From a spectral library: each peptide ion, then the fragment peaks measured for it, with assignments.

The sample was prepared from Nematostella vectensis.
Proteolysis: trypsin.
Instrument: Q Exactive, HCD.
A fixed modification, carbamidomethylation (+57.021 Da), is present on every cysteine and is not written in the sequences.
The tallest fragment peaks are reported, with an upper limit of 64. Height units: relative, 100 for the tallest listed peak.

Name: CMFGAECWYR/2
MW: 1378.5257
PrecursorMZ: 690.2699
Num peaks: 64
101.071 7
104.053 3 imm. M
104.601 3
110.071 4
115.087 3
120.081 23 imm. F
120.933 1
120.942 3
121.053 1
129.102 10
133.043 14 a1
136.076 11 imm. Y
143.118 1
147.113 1
159.092 1 imm. W
161.038 2
171.059 3
171.113 2
173.075 7
175.119 18 y1
186.088 1
199.053 10
201.069 6
205.097 4 internal-FG
216.080 100
226.118 2
235.144 3
240.134 3
244.165 3
246.072 5
251.120 3
264.083 50 a2
274.068 3 b2-H2O
276.133 3 internal-FGA
288.203 1
292.078 37 b2
299.171 8
304.160 4
338.181 6 y2
411.150 1 a3
439.147 12 b3
459.208 2
479.298 1
518.309 5
524.260 6 y3
541.295 1
556.286 1
632.352 4
633.839 1
681.753 3 precursor-NH3(2+)
681.870 2
684.291 13 y4
769.415 7
770.403 3
792.421 3
795.324 1 y5-H2O
813.333 12 y5
884.370 11 y6
885.343 2
885.476 5
941.391 50 y7
982.519 5
1088.461 60 y8
1219.499 4 y9
Confidence: 99%